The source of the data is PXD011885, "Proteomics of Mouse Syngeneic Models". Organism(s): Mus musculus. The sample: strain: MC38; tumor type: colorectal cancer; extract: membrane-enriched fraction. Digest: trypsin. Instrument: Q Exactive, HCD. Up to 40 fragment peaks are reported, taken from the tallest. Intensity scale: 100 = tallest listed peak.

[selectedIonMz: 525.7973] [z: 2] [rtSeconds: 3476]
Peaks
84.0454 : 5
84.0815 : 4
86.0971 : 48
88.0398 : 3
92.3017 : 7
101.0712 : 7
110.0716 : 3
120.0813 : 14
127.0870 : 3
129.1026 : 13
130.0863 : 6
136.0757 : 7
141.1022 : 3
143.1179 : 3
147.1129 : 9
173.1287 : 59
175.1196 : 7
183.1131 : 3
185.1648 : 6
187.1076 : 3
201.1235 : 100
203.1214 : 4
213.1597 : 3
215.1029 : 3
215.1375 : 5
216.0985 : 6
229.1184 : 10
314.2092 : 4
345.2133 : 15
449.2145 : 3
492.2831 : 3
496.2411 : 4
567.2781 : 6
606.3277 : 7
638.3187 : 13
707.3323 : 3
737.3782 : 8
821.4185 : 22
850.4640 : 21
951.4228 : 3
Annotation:
mz,ion
84.0454,imm(E-H2O)
84.0815,imm(K-NH3)
86.0971,imm(L/I)
129.1026,y1-H2O+
130.0863,y1-NH3+
136.0757,imm(Y)
147.1129,y1+
173.1287,a2+
183.1131,b2-H2O+
185.1648,int VL-CO
201.1235,b2+
213.1597,int VL
314.2092,b3+
496.2411,y4+
567.2781,y5+
638.3187,y6+
737.3782,y7+
850.4640,y8+
Best match: TVLVAAYGEK (prob. 99%)
Modifications: none; Chemical formula: C48H79N11O15; Monoisotopic mass: 1049.5757 Da; From protein: HEAT repeat-containing protein 1 (Heatr1, G3X9B1); Location: 1427-1436; Neutral mass: 1049.580 Da; Residues whose order the peaks leave open: T1-V2, Y7-E9
Another precursor seems to contribute: DISQNFPTK [z=2] - b2+ 229.1184, y3+ 345.2133, y4+ 492.2831, y5+ 606.3277, y7+ 821.4185